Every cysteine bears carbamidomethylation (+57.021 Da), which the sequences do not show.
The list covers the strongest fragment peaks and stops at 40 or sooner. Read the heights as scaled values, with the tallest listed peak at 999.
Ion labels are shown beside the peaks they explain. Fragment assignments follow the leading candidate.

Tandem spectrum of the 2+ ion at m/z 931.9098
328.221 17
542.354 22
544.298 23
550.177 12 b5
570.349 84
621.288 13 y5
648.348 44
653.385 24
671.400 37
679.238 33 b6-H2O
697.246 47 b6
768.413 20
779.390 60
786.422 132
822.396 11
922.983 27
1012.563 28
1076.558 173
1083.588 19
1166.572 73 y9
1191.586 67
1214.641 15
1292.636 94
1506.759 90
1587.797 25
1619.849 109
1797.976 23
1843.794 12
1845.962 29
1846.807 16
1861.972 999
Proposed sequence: GEM[Oxidation]DTFPTFK[Lactyl]FDDPK
Certainty: 0.35
Other contenders: something else, probability 0.65
Neutral mass: 1861.805 Da

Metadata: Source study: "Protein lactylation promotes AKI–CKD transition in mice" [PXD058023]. Taxonomy: Mus musculus. Experimental condition: material: kidney. Enzyme used for proteolysis: trypsin. Recorded on timsTOF Pro. Charge deconvolution was applied to those fragments whose charge was readable.